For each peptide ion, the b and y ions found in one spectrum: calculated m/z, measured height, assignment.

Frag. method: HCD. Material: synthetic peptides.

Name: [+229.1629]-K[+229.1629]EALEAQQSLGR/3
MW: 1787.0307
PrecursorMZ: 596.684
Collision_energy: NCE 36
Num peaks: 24
175.119 333 y1+
232.140 111 y2+
294.218 166 b1++
358.739 666 b2++
394.258 666 b3++
432.257 166 y4+
450.800 444 b4++
515.321 999 b5++
550.839 555 b6++
560.315 222 y5+
614.869 555 b7++
678.898 389 b8++
688.374 166 y6+
722.414 278 b9++
759.411 500 y7+
787.508 55 b3+
807.467 278 b11++
888.453 333 y8+
900.592 55 b4+
1001.537 222 y9+
1029.635 111 b5+
1072.575 278 y10+
1100.672 55 b6+
1201.617 166 y11+

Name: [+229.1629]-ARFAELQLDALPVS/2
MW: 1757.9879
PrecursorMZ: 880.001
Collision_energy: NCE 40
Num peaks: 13
205.118 40 y2+
301.207 10 b1+
302.171 130 y3+
457.308 20 b2+
523.303 250 b7++
579.845 70 b8++
637.359 999 b9++
672.877 140 b10++
804.457 50 b5+
917.541 30 b6+
1045.599 40 b7+
1273.710 170 b9+
1344.747 40 b10+

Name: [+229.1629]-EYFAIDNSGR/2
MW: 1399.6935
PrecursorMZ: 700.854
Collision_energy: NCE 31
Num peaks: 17
232.140 20 y2+
319.172 40 y3+
359.213 360 b1+
433.215 999 y4+
522.276 200 b2+
548.242 70 y5+
661.326 60 y6+
669.345 230 b3+
732.363 120 y7+
740.382 320 b4+
853.466 220 b5+
879.432 170 y8+
968.493 729 b6+
1042.495 330 y9+
1082.536 80 b7+
1169.568 40 b8+
1226.589 90 b9+

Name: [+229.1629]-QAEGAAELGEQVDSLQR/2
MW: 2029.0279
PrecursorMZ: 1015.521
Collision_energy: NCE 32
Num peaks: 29
175.119 210 y1+
303.178 60 y2+
358.229 509 b1+
416.262 50 y3+
429.266 260 b2+
503.294 999 y4+
558.308 410 b3+
615.330 140 b4+
618.321 80 y5+
686.367 220 b5+
717.389 40 y6+
757.404 180 b6+
845.448 140 y7+
886.447 330 b7+
974.490 30 y8+
999.531 190 b8+
1031.512 140 y9+
1056.552 60 b9+
1144.596 120 y10+
1185.595 70 b10+
1273.638 50 y11+
1313.653 20 b11+
1344.675 60 y12+
1412.722 50 b12+
1415.713 30 y13+
1472.734 110 y14+
1527.749 90 b13+
1601.777 40 y15+
1672.814 40 y16+

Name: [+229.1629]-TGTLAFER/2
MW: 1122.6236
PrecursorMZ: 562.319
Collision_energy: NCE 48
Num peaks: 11
175.119 999 y1+
304.162 90 y2+
331.218 110 b1+
388.239 90 b2+
451.230 60 y3+
489.287 799 b3+
522.267 70 y4+
602.371 629 b4+
635.351 50 y5+
673.408 430 b5+
793.420 60 y7+

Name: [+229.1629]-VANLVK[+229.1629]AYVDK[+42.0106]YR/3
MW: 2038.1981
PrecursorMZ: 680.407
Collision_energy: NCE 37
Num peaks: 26
175.119 360 y1+
329.239 370 b1+
338.182 40 y2+
400.276 180 b2+
508.288 999 y3+
514.319 310 b3+
542.368 410 b6++
577.887 270 b7++
623.315 110 y4+
627.403 250 b4+
657.374 190 y8++
659.418 350 b8++
706.909 160 y9++
708.953 190 b9++
722.383 90 y5+
726.471 180 b5+
763.451 80 y10++
766.466 979 b10++
820.472 150 y11++
851.519 230 b11++
855.991 450 y12++
885.446 160 y6+
933.050 210 b12++
956.484 230 y7+
1313.741 60 y8+
1412.810 20 y9+